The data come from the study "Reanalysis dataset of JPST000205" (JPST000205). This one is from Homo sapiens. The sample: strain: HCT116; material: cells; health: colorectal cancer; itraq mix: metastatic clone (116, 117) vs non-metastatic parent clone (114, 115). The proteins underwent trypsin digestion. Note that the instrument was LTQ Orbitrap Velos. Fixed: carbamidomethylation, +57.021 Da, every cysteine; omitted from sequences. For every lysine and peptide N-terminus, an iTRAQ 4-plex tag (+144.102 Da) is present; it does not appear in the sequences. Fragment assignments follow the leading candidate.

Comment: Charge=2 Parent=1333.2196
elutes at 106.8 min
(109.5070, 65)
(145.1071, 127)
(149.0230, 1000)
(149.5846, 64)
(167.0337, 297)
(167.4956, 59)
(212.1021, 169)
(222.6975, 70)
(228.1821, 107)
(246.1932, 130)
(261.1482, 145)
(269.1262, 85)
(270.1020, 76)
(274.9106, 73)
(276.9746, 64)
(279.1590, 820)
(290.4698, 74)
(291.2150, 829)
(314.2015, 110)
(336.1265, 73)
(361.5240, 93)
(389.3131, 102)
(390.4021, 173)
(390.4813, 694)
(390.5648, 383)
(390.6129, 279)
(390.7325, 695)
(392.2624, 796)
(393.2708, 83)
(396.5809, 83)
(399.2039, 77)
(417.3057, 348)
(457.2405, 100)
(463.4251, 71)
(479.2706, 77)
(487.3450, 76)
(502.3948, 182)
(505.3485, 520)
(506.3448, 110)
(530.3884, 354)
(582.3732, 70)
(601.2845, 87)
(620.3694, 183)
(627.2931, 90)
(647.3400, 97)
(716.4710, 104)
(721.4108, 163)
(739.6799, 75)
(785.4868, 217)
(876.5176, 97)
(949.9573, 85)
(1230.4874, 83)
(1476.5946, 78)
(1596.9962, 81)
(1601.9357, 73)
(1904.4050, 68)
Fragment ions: {"y1 +K": 291.2150, "y2 +T": 392.2624, "y3 +I": 505.3485, "y4 +D": 620.3694, "y5 +T": 721.4108, "b1 +K": 417.3057, "b2 +I": 530.3884, "b3 +W": 716.4710, "b4 +C": 876.5176, "y3-H2O": 487.3450, "a1": 389.3131, "a2": 502.3948, "int GPN": 269.1262, "intact tag": 145.1071, "y2 isotope": 393.2708, "y3 isotope": 506.3448}
ID: KIWCFGPDGTGPNILTDITK [high]
Mods: only the fixed ones; Chemical formula: C113[13C]9H193N28[15N]3O33S; Calculated monoisotopic mass: 2664.4311 Da; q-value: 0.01; Protein: Elongation factor 2 (EEF2, P13639); Residues: 648-667; Protein's organism: Homo sapiens; Observed mass: 2664.425 Da; Stretches of unproven order: F5-L15